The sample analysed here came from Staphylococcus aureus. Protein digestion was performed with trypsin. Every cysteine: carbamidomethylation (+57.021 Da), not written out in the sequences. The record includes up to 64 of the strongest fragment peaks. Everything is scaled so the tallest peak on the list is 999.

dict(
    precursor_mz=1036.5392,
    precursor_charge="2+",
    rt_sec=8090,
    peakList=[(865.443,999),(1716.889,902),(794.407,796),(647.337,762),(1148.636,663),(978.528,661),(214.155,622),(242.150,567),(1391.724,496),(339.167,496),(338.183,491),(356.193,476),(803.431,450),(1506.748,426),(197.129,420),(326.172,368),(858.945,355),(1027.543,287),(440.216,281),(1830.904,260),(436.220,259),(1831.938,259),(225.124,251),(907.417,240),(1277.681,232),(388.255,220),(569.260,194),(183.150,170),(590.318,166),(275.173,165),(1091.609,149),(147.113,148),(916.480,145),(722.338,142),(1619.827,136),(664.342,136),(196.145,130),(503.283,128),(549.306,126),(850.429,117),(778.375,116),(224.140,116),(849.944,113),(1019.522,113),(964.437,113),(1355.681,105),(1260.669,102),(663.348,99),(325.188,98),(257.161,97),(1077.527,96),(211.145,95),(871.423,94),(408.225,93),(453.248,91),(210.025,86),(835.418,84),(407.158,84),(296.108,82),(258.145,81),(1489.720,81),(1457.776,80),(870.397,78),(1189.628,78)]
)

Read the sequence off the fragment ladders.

At charge 2+, a precursor m/z of 1036.5392 gives a neutral mass of 2071.064 Da.

y series, C-terminal residue first, counted from water plus a proton (19.018):
y1 147.113: +128.095 = K
y2 275.173: +128.060 = Q
y3 388.255: +113.082 = L/I
y4 503.283: +115.028 = D
y5 590.318: +87.035 = S
y6 647.337: +57.019 = G
y7 794.407: +147.070 = F
y8 865.443: +71.036 = A
y9 978.528: +113.085 = L/I
y10 1091.609: +113.081 = L/I
y11 1148.636: +57.027 = G
y12 1277.681: +129.045 = E
y13 1391.724: +114.043 = N
y14 1506.748: +115.024 = D
y15 1619.827: +113.079 = L/I
y16 1716.889: +97.062 = P
From the last y ion to the intact peptide (MH+): 355.18 = a gap that this step does not resolve

b ions, from the N-terminus, starting at a proton (1.007):
b2 242.150: +241.143 = a gap (could be L/I + Q, in either order)
b3 356.193: +114.043 = N
b4 453.248: +97.055 = P

From these steps alone: [241.143]NPLDNEGLLAFGSDLQK. Read L as L or I.

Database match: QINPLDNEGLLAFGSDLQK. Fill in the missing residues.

241.143: QI, 241.143 by calculation
The peptide's calculated mass is 2071.059 Da.

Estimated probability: 0.99
Fragment ions: y1 at 147.113 | PL-CO internal at 183.150 | PL internal at 211.145 | a2 at 214.155 | b2-H2O at 224.140 | b2-NH3 at 225.124 | b2 at 242.150 | y2-H2O at 257.161 | y2-NH3 at 258.145 | y2 at 275.173 | INP internal at 325.188 | PLD internal at 326.172 | b3-H2O at 338.183 | b3-NH3 at 339.167 | b3 at 356.193 | y3 at 388.255 | FGSD internal at 407.158 | b4-NH3 at 436.220 | NPLD internal at 440.216 | b4 at 453.248 | y4 at 503.283 | b5-NH3 at 549.306 | PLDNE internal at 569.260 | y5 at 590.318 | y6 at 647.337 | b6-H2O at 663.348 | b7-NH3 at 778.375 | y7 at 794.407 | y16-H2O++ at 849.944 | y16-NH3++ at 850.429 | y16++ at 858.945 | y8 at 865.443 | b8-NH3 at 907.417 | b9-NH3 at 964.437 | y9 at 978.528 | precursor-H2O++ at 1027.543 | b10-NH3 at 1077.527 | y10 at 1091.609 | y11 at 1148.636 | b11-H2O at 1189.628 | b12-H2O at 1260.669 | y12 at 1277.681 | y13 at 1391.724 | y14-NH3 at 1489.720 | y14 at 1506.748 | y15 at 1619.827 | y16 at 1716.889 | y17 at 1830.904